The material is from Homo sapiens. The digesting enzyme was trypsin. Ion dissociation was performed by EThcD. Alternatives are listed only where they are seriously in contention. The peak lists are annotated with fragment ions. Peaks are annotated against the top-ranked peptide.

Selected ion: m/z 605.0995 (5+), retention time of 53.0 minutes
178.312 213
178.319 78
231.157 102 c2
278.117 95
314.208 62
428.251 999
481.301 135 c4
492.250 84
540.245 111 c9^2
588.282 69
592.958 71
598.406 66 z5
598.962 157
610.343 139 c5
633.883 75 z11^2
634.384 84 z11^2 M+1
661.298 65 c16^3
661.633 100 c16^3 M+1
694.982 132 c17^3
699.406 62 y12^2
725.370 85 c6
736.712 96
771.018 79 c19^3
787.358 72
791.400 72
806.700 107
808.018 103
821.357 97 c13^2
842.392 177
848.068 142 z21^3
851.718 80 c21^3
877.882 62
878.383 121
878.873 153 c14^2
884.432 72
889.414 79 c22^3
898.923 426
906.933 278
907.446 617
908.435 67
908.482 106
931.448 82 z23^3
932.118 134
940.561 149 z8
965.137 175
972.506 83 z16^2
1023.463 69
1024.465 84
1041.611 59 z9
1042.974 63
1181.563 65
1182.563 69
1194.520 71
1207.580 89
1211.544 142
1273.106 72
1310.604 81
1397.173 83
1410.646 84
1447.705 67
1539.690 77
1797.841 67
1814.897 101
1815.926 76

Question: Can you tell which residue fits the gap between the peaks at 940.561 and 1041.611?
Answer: The observed gap, 101.050, agrees with the residue mass of threonine (T), 101.048.

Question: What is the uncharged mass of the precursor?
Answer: Using (m/z − 1.00728) × 5, the mass is 3020.461 Da.

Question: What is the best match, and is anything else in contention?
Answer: RGHIEDC[Carbamidomethyl]GHWTQM[Oxidation]DKPTEVNQILIK, probability 0.99

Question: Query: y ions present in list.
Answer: y12.